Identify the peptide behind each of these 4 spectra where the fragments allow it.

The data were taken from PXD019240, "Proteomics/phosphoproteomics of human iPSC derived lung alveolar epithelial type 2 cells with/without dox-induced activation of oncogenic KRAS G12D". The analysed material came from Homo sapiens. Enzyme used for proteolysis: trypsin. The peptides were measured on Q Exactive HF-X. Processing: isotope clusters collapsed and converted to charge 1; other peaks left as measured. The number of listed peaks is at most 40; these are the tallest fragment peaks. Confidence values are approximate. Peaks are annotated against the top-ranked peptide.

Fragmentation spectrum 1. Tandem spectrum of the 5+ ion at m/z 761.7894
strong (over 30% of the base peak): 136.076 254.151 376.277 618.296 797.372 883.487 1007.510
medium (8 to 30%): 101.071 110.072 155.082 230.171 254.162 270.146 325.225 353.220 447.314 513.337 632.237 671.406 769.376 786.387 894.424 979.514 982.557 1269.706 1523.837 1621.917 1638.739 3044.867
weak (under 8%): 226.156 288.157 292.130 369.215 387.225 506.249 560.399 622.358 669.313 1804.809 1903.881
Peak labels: y1 (376.277); y2 (513.337); y4 (671.406); y6 (883.487); y7 (982.557); y10 (1269.706); y14 (1621.917); b2 (254.162); b4 (506.249); b5 (669.313); b6 (797.372); b7 (894.424); b8 (1007.510); b14 (1638.739); b16-H2O (1804.809); b17-H2O (1903.881); a6 (769.376); a8 (979.514); int. PG (155.082); int. VPG (254.151); int. VST-H2O (270.146); int. VST (288.157); int. YQ (292.130); int. VPGV (353.220); int. VVST (387.225); int. PGM(+15.99)SEN (632.237); immonium Q (101.071); immonium H (110.072); immonium Y (136.076); cleaved tag (230.171)
Candidates, best first: {"RPHDYQPLPGM(+15.99)SENPSVYVPGVVSTVVPDSAHK(+229.16)": 0.65, "RPHDYQPLP(+15.99)GMSENPSVYVPGVVSTVVPDSAHK(+229.16)": 0.25}

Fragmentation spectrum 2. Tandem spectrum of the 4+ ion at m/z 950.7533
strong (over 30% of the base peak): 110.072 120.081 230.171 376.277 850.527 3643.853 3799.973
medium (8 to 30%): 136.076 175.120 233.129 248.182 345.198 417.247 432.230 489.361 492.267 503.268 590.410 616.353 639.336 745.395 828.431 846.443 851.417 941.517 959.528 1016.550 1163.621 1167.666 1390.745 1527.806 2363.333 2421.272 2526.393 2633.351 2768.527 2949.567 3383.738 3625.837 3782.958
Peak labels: y1 (376.277); y2 (489.361); y3 (590.410); y5 (850.527); y8 (1167.666); b2 (432.230); b3 (503.268); b4 (616.353); b5 (745.395); b6 (846.443); b7 (959.528); b8 (1016.550); b9 (1163.621); b11 (1390.745); b12 (1527.806); b17 (2421.272); b19 (2633.351); b6-H2O (828.431); b7-H2O (941.517); immonium H (110.072); immonium F (120.081); immonium Y (136.076); cleaved tag (230.171)
Candidates, best first: {"(+229.16)-SDALETLGFLNHYQMK(+229.16)NPN(+0.98)GPYPYTLK(+229.16)": 0.95}

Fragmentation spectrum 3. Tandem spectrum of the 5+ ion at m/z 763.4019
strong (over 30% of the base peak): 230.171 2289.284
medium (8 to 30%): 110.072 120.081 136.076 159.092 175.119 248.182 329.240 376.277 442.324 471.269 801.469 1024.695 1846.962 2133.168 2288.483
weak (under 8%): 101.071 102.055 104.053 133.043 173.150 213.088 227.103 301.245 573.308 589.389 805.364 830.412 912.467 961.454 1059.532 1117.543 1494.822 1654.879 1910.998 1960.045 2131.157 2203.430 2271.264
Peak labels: y1 (376.277); y3 (589.389); y5 (801.469); b3 (573.308); b5 (830.412); b6 (961.454); immonium Q (101.071); immonium E (102.055); immonium M (104.053); immonium F (120.081); immonium Y (136.076); immonium W (159.092); cleaved tag (230.171)
Candidates, best first: {"(+229.16)-EVDEQMLNVQNK(+229.16)NSSYFVEWIPN(+0.98)NVK(+229.16)": 0.55, "none of these": 0.45}

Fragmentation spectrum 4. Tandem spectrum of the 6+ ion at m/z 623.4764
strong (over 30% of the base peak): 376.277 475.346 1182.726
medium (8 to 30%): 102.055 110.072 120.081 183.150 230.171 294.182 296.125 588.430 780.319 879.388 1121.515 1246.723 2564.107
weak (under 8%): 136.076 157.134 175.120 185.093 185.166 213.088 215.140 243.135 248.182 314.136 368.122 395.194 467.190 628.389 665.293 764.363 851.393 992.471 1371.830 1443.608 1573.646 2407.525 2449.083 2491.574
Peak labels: y1 (376.277); y2 (475.346); y3 (588.430); b2 (213.088); b3 (314.136); b6 (665.293); b7 (780.319); b8 (879.388); b9 (992.471); b10 (1121.515); b21 (2564.107); b3-H2O (296.125); b4-H2O (395.194); a2 (185.093); a8 (851.393); int. LT (215.140); int. LE (243.135); int. HDD (368.122); int. VHDD (467.190); immonium E (102.055); immonium H (110.072); cleaved tag (230.171)
Candidates, best first: {"DPTVHDDVLELEM(+15.99)DELNRHEC(+57.02)MAPLTALVK(+229.16)": 0.55, "DPTVHDDVLELEMDELNRHEC(+57.02)M(+15.99)APLTALVK(+229.16)": 0.30, "none of these": 0.15}